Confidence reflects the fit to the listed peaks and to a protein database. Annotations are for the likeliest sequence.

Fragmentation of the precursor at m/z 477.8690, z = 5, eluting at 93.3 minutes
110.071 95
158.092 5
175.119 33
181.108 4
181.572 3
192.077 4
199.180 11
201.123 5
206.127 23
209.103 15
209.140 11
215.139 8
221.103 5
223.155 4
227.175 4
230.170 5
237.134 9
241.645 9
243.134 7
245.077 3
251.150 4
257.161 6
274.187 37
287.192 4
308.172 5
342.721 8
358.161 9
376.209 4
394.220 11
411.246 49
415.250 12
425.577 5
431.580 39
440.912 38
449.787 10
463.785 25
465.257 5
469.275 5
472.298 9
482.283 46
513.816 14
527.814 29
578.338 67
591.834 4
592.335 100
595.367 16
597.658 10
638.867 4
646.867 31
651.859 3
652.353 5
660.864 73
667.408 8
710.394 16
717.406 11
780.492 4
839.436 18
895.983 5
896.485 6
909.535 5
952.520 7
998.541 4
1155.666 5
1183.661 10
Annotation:
- y1 +R, 175.119
- y2 +V, 274.187
- y3 +H, 411.246
- y3²⁺, 206.127
- y4 +A, 482.283
- y4²⁺, 241.645
- y5 +I, 595.367
- y6 +D, 710.394
- y7 +E, 839.436
- y8 +L, 952.520
- b1 +[TMT6plex]-G, 287.192
- b2 +Q, 415.250
- b4²⁺ +LR, 342.721
- b6²⁺ +LE, 463.785
- b7²⁺ +Q, 527.814
- b8 +E, 1183.661
- b8²⁺, 592.335
- b9²⁺ +H, 660.864
- b9³⁺, 440.912
- b10²⁺ +L, 717.406
- b13²⁺ +LED, 895.983
- b13³⁺, 597.658
- y1-NH3, 158.092
- y2-NH3, 257.161
- y3-NH3, 394.220
- y4-NH3, 465.257
- y5-NH3, 578.338
- b4-NH3, 667.408
- b5-NH3, 780.492
- b6-NH3, 909.535
- b9-H2O²⁺, 651.859
- b9-NH3²⁺, 652.353
- a8, 1155.666
- int AH-CO, 181.108
- int LL-CO, 199.180
- int AH, 209.103
- int HV-CO, 209.140
- int LE-CO, 215.139
- int HL-CO, 223.155
- int LL, 227.175
- int HV, 237.134
- int LE, 243.134
- int ED, 245.077
- int HL, 251.150
- int AHV, 308.172
- int LED, 358.161
- immonium H, 110.071
- tag ion, 230.170
- b13²⁺+i, 896.485
Peptide: [TMT6plex]-GQLRLEQEHLLEDIAHVR
Conf.: 99%
Elemental formula: C101[13C]4H174N31[15N]O31; Share of listed intensity explained: 86%; Backbone bonds with an ion: 15 of 17; Taxon: Mus musculus; Neutral mass: 2384.309 Da; Stretches of unproven order: L3-R4, L5-E6

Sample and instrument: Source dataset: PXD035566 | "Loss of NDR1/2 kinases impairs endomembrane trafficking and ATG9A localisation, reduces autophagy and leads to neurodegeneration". Species sampled: Mus musculus. Protease for the digest: trypsin. Recorded with HCD fragmentation (instrument: Orbitrap Eclipse).